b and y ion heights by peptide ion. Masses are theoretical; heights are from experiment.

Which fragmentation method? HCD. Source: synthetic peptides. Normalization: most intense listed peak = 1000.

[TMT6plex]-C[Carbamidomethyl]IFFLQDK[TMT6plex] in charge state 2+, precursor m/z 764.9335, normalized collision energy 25
376.276;1000 (y1)
390.201;290 (b1)
491.303;130 (y2)
503.285;280 (b2)
619.361;200 (y3)
650.353;220 (b3)
732.445;270 (y4)
797.422;180 (b4)
879.514;180 (y5)
910.506;200 (b5)
1026.582;360 (y6)
1038.564;120 (b6)
1139.666;200 (y7)
1153.591;760 (b7)

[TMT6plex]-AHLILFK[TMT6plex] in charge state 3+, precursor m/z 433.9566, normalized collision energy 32
219.637;140 (b2++)
262.176;80 (y2++)
276.179;300 (b3++)
301.207;90 (b1)
318.718;240 (y3++)
332.721;110 (b4++)
376.276;340 (y1)
389.263;20 (b5++)
438.266;1000 (b2)
523.344;780 (y2)
551.350;630 (b3)
636.428;670 (y3)
664.434;120 (b4)
749.512;90 (y4)
777.518;10 (b5)

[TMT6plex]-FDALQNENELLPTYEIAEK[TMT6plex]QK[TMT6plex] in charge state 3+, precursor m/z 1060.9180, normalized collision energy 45
376.276;160 (y1)
377.239;150 (b1)
431.300;20 (y3++)
492.266;950 (b2)
504.334;120 (y2)
531.340;20 (y5++)
563.303;1000 (b3)
587.882;20 (y6++)
676.387;810 (b4)
804.445;570 (b5)
832.985;20 (y10++)
861.592;110 (y3)
918.488;210 (b6)
990.635;60 (y4)
1047.531;160 (b7)
1061.672;90 (y5)
1161.574;130 (b8)
1174.756;40 (y6)
1290.616;130 (b9)
1303.799;20 (y7)
1403.700;30 (b10)
1466.862;10 (y8)
1664.962;30 (y10)

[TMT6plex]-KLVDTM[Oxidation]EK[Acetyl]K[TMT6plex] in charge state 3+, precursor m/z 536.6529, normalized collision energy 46
273.694;30 (y2++)
376.276;1000 (y1)
471.349;650 (b2)
546.381;380 (y2)
570.418;160 (b3)
675.424;240 (y3)
685.445;340 (b4)
786.492;30 (b5)

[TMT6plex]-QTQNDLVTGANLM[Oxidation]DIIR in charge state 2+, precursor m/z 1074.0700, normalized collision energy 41
175.119;560 (y1)
288.203;130 (y2)
358.229;620 (b1)
401.287;740 (y3)
459.276;210 (b2)
516.314;150 (y4)
587.335;180 (b3)
701.378;130 (b4)
816.405;1000 (b5)
929.489;380 (b6)
1028.557;190 (b7)
1129.605;40 (b8)
1186.627;50 (b9)
1257.664;40 (b10)
1371.707;40 (b11)